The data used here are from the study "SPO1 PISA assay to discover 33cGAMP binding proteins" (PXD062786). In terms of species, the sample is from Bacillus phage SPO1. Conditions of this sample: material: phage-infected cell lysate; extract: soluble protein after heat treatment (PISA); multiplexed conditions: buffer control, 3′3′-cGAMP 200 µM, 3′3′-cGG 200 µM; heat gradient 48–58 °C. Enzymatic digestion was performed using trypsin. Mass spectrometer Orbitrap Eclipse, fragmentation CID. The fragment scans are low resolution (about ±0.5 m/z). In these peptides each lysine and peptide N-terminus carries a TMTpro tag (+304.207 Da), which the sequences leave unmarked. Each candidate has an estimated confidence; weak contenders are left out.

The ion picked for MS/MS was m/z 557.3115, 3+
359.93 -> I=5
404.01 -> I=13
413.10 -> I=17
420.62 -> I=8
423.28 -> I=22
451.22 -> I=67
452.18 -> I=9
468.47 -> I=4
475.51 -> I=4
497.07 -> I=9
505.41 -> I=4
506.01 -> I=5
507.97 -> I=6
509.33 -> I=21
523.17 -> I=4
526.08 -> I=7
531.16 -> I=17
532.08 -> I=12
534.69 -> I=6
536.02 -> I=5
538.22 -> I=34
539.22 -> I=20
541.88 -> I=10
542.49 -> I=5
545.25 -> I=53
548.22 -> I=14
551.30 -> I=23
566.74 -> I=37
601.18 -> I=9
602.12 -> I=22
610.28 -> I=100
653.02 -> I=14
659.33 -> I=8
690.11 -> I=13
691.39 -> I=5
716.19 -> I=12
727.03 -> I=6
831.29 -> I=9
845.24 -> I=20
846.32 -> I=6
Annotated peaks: 451.22 = y1 +K, 538.22 = y2 +S, 653.02 = y3 +D, 413.10 = y5²⁺ +GD, 506.01 = y7²⁺ +GE, 534.69 = y8²⁺ +G, 531.16 = b2 +LL, 602.12 = b3 +A, 659.33 = b4 +G, 716.19 = b5 +G, 845.24 = b6 +E, 423.28 = b6²⁺, 509.33 = b8²⁺ +GD, 566.74 = b9²⁺ +D, 610.28 = b10²⁺ +S, 601.18 = b10-H2O²⁺, 551.30 = parent-H2O³⁺, 452.18 = y1+i, 846.32 = b6+i
Match: LLAGGEGDDSK
Probability: 0.99
PTMs: only the fixed ones
Calculated monoisotopic mass: 1668.9180 Da
Precursor error: -3.2 ppm
Explained intensity: 67%
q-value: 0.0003
Precursor neutral mass: 1668.913 Da
Order taken from the database: L1-L2, G7-D8